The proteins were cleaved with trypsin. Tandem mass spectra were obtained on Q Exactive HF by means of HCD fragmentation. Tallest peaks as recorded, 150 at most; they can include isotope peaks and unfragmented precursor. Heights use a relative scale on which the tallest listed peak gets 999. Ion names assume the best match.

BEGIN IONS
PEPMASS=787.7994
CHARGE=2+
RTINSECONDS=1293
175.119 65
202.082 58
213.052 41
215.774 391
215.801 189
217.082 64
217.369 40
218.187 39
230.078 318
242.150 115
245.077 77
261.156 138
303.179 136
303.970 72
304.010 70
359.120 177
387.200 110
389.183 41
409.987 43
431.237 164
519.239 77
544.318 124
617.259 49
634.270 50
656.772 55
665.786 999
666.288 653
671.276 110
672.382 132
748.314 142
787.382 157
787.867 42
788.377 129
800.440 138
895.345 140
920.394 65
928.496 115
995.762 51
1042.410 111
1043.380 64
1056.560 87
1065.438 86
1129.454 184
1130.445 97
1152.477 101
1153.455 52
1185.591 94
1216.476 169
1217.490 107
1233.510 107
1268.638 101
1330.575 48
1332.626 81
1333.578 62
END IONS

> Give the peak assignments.
261.156 y2 +NK | 519.239 y4 +EE | 634.270 y5 +D | 748.314 y6 +N | 895.345 y7 +M(ox) | 1042.410 y8 +F | 1129.454 y9 +S | 1216.476 y10 +S | 230.078 b2 +ND | 359.120 b3 +E | 1152.477 y10-CH4SO | 213.052 b2-NH3 | 202.082 a2 | 1217.490 y10 isotope

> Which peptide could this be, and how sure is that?
NDESSFM(ox)NDEENK
Estimated probability: 99%
Also possible: -
Looks chimeric with: LQM(ox)EQQQQLQQR/2 at m/z 787.39, with 175.119 y1 | 242.150 b2 | 303.179 y2 | 389.183 b3 | 431.237 y3 | 544.318 y4 | 672.382 y5 | 800.440 y6 | 928.496 y7 | 1056.560 y8 | 1185.591 y9 | 1332.626 y10